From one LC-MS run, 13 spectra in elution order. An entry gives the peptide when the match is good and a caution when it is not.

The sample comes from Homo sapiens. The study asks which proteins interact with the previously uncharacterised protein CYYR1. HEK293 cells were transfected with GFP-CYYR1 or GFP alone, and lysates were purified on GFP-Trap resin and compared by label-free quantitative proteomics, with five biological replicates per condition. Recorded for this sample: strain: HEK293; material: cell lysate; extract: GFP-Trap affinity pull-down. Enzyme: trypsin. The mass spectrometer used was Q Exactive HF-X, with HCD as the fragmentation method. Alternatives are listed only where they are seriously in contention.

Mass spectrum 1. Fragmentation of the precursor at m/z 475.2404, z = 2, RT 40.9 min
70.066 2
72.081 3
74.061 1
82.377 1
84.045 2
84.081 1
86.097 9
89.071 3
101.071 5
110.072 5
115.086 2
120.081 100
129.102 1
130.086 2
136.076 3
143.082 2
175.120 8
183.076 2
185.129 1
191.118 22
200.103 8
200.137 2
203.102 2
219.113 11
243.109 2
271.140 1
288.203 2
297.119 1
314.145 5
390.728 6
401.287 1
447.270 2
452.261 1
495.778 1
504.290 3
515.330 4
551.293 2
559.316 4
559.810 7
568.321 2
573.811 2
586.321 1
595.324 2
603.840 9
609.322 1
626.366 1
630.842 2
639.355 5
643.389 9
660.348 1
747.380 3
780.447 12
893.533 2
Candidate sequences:
1. TTSWELGR (90%)
Elemental formula: C41H64N12O14
Stretches of unproven order: W4-G7
Peak identities:
mz,ion
74.061,a1+
84.045,imm. E-H2O
86.097,imm. L/I
175.120,y1+
203.102,b2+
660.348,y5+
747.380,y6+
Probable co-eluting peptide: FAAQNLHQNLIR (3+, m/z 475.60): b2+ 219.113, y2+ 288.203, y3+ 401.287, y4+ 515.330, y5+ 643.389, y6+ 780.447, y7+ 893.533

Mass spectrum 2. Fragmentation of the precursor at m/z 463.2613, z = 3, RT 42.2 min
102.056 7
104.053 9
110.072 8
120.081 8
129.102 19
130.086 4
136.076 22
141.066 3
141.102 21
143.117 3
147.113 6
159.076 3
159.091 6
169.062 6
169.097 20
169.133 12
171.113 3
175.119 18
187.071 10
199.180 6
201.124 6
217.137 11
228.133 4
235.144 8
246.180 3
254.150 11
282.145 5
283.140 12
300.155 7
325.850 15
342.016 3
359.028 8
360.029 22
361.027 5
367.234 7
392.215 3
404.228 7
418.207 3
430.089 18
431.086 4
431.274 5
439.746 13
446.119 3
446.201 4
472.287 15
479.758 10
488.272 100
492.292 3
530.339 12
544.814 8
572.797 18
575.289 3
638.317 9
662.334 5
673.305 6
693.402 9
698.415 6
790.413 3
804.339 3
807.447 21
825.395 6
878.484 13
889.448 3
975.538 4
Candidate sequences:
1. EGIIPANYVQKR (99%)
Elemental formula: C62H102N18O18
Stretches of unproven order: E1-G2, Q10-K11
Peak identities:
mz,ion
102.056,a1+
136.076,imm. Y
141.102,internal PA-CO
143.117,internal GI-CO
159.076,a2+
169.062,b2-H2O+
169.097,internal PA
171.113,internal GI
175.119,y1+
187.071,b2+
228.133,internal VQ
282.145,b3-H2O+
283.140,internal PAN
300.155,b3+
404.228,y6++
431.274,y3+
439.746,y7++
446.201,internal PANY
479.758,y8-NH3++
488.272,y8++
530.339,y4+
544.814,y9++
693.402,y5+
790.413,y6-NH3+
807.447,y6+
878.484,y7+
975.538,y8+

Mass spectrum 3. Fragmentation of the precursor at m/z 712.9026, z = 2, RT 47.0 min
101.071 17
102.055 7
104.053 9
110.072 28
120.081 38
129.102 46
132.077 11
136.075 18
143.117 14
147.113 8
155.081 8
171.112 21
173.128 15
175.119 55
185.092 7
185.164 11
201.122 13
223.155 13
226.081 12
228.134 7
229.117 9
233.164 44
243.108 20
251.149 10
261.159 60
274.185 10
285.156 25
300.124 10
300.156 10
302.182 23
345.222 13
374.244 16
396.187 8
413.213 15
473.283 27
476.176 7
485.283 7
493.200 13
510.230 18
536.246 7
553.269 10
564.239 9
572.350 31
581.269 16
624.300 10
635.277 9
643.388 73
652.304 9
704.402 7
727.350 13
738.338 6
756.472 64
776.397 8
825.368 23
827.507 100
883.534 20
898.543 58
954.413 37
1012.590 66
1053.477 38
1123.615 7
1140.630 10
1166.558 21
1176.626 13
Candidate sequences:
1. LGNQNAALAVQAVR (99%)
Elemental formula: C60H105N21O19
Stretches of unproven order: L1-G2
Peak identities:
mz,ion
101.071,imm. Q
143.117,a2+
171.112,b2+
175.119,y1+
228.134,internal VQ
243.108,internal NQ
274.185,y2+
285.156,b3+
345.222,y3+
396.187,b4-NH3+
413.213,b4+
473.283,y4+
510.230,b5-NH3+
572.350,y5+
581.269,b6-NH3+
643.388,y6+
652.304,b7-NH3+
756.472,y7+
827.507,y8+
898.543,y9+
1012.590,y10+
1123.615,y11-NH3+
1140.630,y11+
Probable co-eluting peptide: LFIVESNSSSSTR (2+, m/z 713.86): b2+ 261.159, b3+ 374.244, y7+ 738.338, y8+ 825.368, y9+ 954.413, y10+ 1053.477, y11+ 1166.558

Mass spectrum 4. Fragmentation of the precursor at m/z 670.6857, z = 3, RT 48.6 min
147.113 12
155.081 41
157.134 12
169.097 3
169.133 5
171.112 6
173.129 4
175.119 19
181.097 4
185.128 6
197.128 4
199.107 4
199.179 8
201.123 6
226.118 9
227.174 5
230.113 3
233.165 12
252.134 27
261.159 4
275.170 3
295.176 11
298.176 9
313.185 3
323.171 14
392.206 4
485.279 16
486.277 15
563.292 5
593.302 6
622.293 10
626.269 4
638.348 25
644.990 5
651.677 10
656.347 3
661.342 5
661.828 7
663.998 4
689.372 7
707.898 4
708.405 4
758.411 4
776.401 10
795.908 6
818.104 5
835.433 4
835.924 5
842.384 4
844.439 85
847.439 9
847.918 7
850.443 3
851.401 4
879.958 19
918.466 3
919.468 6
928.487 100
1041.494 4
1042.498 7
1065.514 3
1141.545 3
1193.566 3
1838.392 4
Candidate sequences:
1. GPPAPSSSLPIRQEPSSFR (90%)
Elemental formula: C88H140N26O28
Stretches of unproven order: S6-E14, P15-F18
Peak identities:
mz,ion
155.081,b2+
169.097,internal PA
173.129,internal SL-CO
175.119,y1+
201.123,internal SL
252.134,b3+
295.176,a4+
298.176,internal SLP
323.171,b4+
593.302,y5+
651.677,y18+++
795.908,y14++
835.433,y15-H2O++
835.924,b17-H2O++
844.439,y15++
879.958,y16++
918.466,b18++
928.487,y17++

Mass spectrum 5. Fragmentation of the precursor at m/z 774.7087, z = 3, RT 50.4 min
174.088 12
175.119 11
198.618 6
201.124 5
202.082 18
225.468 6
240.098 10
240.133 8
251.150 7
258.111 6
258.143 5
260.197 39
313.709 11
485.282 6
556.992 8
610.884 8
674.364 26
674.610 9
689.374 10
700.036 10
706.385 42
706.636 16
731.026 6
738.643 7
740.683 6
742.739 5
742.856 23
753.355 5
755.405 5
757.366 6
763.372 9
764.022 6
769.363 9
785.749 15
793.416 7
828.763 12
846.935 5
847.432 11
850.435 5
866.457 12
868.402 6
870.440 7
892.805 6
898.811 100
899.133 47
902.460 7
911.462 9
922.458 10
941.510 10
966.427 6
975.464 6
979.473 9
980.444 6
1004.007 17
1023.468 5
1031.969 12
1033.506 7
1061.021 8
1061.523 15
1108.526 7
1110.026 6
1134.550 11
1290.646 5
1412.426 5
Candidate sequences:
1. NSNGQELEKTLEESKEMDIK (90%)
Elemental formula: C95H160N26O39S
Stretches of unproven order: N1-S2, G4-Q5, L7-L11, S14-D18, I19-K20
Peak identities:
mz,ion
174.088,a2+
202.082,b2+
260.197,y2+
846.935,y14++
850.435,y7+
902.460,y15-H2O++
911.462,y15++
979.473,y8+
1004.007,y17++
1031.969,b18++
1061.021,y18++
1061.523,y18++ isotope
1108.526,y9+

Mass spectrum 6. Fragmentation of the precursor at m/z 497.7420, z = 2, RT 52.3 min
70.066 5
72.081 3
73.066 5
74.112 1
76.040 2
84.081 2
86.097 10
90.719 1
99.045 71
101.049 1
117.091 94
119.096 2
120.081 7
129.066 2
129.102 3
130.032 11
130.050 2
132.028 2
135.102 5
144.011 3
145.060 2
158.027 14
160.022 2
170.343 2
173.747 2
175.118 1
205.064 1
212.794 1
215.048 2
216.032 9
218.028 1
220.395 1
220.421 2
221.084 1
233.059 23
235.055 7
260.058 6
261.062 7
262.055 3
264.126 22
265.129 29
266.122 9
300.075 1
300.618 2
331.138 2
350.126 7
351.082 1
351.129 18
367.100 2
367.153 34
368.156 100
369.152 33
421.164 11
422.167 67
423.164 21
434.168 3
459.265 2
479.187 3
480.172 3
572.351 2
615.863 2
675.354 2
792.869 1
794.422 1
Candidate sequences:
1. GDFCIQVGR (90%)
Elemental formula: C42H67N13O13S
Stretches of unproven order: G1-F3, Q6-G8
Peak identities:
mz,ion
72.081,imm. V
86.097,imm. L/I
120.081,imm. F
145.060,a2+
175.118,y1+
459.265,y4+
572.351,y5+
675.354,y6+

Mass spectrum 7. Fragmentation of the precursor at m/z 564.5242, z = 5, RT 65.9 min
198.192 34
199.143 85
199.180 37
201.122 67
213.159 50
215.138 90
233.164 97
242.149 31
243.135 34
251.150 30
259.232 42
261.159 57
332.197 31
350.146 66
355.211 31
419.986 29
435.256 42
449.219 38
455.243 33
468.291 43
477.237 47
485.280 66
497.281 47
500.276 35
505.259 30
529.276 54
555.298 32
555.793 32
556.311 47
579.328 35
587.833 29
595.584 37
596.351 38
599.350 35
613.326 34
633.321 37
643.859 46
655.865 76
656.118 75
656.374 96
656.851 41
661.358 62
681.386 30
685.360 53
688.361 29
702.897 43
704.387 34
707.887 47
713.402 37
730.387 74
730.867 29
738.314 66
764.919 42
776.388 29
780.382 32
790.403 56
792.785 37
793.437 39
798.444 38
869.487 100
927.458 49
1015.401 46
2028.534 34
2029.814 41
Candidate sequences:
1. VVLEKEVHDQLLQLHSIQLQLHAK (90%)
Elemental formula: C127H212N36O36
Stretches of unproven order: L3-E4, K5-L14, H15-L19, H22-K24
Peak identities:
mz,ion
199.143,b2+
201.122,y2-NH3+
355.211,y3+
468.291,y4+
579.328,y5-NH3+
587.833,y10++
596.351,y5+
681.386,b6-NH3+
793.437,y20+++

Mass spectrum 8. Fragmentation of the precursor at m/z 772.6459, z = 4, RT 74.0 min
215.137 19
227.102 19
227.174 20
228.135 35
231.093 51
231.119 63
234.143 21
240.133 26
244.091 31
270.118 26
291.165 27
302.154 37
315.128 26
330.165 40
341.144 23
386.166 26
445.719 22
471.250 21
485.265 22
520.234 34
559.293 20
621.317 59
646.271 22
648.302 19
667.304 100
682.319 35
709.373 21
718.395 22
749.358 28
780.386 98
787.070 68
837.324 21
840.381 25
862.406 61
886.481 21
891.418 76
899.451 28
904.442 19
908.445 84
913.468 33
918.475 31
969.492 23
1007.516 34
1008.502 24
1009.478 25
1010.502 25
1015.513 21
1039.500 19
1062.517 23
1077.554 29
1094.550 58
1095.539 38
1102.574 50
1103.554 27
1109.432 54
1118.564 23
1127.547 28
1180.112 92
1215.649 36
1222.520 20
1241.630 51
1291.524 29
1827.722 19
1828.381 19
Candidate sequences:
1. VMAAENIPENPLKYLYPNIDKDHAFGK (60%)
Peak identities:
mz,ion
231.119,b2+
302.154,b3+
315.128,internal AEN
341.144,internal PEN
386.166,internal AAEN
559.293,y5+
621.317,y11++
787.070,y20+++
1077.554,b19-NH3++
1127.547,y10-NH3+
1180.112,y20++
1241.630,y11+

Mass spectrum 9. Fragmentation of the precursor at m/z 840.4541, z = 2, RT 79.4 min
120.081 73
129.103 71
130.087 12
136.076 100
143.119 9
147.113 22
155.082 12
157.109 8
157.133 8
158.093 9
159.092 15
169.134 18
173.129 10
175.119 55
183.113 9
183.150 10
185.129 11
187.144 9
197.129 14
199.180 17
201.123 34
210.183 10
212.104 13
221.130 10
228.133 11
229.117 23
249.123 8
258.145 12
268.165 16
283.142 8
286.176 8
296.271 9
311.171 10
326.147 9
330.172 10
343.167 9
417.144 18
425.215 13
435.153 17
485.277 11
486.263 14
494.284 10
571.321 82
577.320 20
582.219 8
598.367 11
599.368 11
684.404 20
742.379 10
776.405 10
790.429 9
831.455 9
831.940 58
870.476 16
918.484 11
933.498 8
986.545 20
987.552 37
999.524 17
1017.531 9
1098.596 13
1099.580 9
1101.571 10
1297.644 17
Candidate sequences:
1. RGEIWQFLALQYR (90%)
Elemental formula: C79H118N22O19
Stretches of unproven order: R1-E3, I4-A9, L10-Y12
Peak identities:
mz,ion
120.081,imm. F
136.076,imm. Y
157.109,y1-H2O+
158.093,y1-NH3+
159.092,imm. W
175.119,y1+
326.147,b3-NH3+
343.167,b3+
831.455,p-H2O++
831.940,p-NH3++
1101.571,b9+

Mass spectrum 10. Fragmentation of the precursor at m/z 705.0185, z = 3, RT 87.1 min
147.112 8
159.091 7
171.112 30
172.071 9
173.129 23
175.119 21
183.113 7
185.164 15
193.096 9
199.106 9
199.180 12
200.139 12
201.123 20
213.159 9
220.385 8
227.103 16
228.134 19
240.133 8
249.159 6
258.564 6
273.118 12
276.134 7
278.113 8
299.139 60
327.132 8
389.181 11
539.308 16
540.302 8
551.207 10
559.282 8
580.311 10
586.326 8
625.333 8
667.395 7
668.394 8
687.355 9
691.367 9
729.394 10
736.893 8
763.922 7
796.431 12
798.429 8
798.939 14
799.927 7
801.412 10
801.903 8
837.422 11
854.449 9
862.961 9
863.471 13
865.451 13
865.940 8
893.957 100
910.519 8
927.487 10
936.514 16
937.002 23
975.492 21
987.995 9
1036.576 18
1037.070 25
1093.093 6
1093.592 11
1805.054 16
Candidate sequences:
1. YYGGAEVVDEIELLCQRR (90%)
Elemental formula: C92H145N25O30S
Stretches of unproven order: G4-A5, V8-D9, E10-R17
Peak identities:
mz,ion
175.119,y1+
278.113,internal YGG
299.139,a2+
327.132,b2+
580.311,y9++
687.355,y11++
736.893,y12++
801.412,y13++
865.451,y15++
893.957,y16++
975.492,y17++

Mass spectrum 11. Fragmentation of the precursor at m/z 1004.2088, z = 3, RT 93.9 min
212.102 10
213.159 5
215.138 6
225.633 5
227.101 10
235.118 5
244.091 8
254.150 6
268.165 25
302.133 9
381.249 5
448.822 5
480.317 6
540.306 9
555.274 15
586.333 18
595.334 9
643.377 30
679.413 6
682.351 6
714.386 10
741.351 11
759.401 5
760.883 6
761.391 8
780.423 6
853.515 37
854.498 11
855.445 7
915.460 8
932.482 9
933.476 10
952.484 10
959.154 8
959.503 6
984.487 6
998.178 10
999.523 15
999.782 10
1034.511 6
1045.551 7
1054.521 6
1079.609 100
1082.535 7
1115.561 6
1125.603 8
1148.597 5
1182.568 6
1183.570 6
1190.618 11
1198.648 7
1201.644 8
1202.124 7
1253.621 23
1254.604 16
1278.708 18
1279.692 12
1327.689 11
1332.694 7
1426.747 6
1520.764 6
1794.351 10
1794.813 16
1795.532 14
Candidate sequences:
1. TAEPGVWLEAQAPVALVAQPEPLPATAGVK (90%)
Elemental formula: C138H220N34O41
Stretches of unproven order: T1-E3, P4-V6, L8-A10, P13-A15, L16-V17, A18-Q19, P20-E21, P22-L23, P24-K30
Peak identities:
mz,ion
213.159,internal LV
227.101,internal EP
254.150,internal PGV
268.165,internal APV
302.133,b3+
381.249,internal PVAL
480.317,internal PVALV
540.306,y11++
555.274,b6+
595.334,y12-H2O++
643.377,y7+
682.351,internal PGVWLE
741.351,b7+
853.515,y9+
1054.521,b10+
1079.609,y11+
1182.568,b11+
1183.570,b11+ isotope
1190.618,y12-NH3+
1253.621,b12+
1278.708,y13+
1520.764,b15+

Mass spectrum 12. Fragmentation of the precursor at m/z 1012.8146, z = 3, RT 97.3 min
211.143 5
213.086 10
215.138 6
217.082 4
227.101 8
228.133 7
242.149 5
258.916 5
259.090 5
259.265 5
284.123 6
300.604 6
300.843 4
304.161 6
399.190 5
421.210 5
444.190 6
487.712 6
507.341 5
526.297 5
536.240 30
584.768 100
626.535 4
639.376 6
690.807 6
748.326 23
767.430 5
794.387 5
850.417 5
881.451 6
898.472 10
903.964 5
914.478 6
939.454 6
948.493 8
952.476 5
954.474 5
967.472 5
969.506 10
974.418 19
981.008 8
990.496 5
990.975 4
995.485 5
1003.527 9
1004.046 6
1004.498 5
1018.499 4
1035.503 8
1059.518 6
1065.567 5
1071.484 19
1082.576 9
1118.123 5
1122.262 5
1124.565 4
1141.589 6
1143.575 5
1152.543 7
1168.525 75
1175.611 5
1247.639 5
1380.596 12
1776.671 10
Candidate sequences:
1. NLQGLLQMAITAGSEEPDPPPEPMSEER (90%)
Elemental formula: C128H206N34O47S2
Stretches of unproven order: N1-L2, Q3-L5, I10-E16, P17-D18, P21-E22, P23-E26, E27-R28
Peak identities:
mz,ion
213.086,internal PD
215.138,internal IT
217.082,internal SE
227.101,internal EP
228.133,b2+
242.149,internal LQ
259.090,internal EE
304.161,y2+
487.712,y8++
526.297,b5+
536.240,y9++
584.768,y10++
639.376,b6+
690.807,y12++
748.326,y6+
767.430,b7+
881.451,b8-NH3+
898.472,b8+
952.476,b9-NH3+
969.506,b9+
974.418,y8+
1065.567,b10-NH3+
1071.484,y9+
1168.525,y10+
1380.596,y12+

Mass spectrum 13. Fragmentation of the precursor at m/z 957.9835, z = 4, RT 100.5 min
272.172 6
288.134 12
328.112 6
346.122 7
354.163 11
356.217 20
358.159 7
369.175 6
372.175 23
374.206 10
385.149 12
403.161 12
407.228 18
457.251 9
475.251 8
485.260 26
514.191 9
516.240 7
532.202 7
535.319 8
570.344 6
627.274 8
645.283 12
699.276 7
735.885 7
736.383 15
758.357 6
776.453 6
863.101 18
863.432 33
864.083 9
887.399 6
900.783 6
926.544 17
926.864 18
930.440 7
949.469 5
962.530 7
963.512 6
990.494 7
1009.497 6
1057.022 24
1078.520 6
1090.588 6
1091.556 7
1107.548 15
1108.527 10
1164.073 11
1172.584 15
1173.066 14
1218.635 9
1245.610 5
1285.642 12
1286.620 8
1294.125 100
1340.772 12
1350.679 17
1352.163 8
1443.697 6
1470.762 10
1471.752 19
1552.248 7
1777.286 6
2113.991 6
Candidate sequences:
1. LLEELEDTWLPYLTPKDDEFYQQWQLKYPK (90%)
Elemental formula: C182H262N38O53
Stretches of unproven order: L1-E3, L5-T8, P15-Y21, Q25-L26, Y28-K30
Peak identities:
mz,ion
328.112,internal EDT-H2O
346.122,internal EDT
354.163,internal LEE-H2O
356.217,b3+
358.159,internal LED
372.175,internal LEE
374.206,internal LPY
385.149,internal DTW-H2O
403.161,internal DTW
407.228,y3+
475.251,internal PYLT
485.260,b4+
516.240,internal DTWL
532.202,internal EDTW
535.319,y4+
776.453,y6+
863.101,y20+++
863.432,y20+++ isotope
900.783,y21+++
962.530,y7+
1057.022,y16++
1090.588,y8+
1107.548,y17++
1164.073,y18++
1218.635,y9+
1245.610,y19++
1285.642,y20-NH3++
1294.125,y20++
1350.679,y21++
1443.697,y22++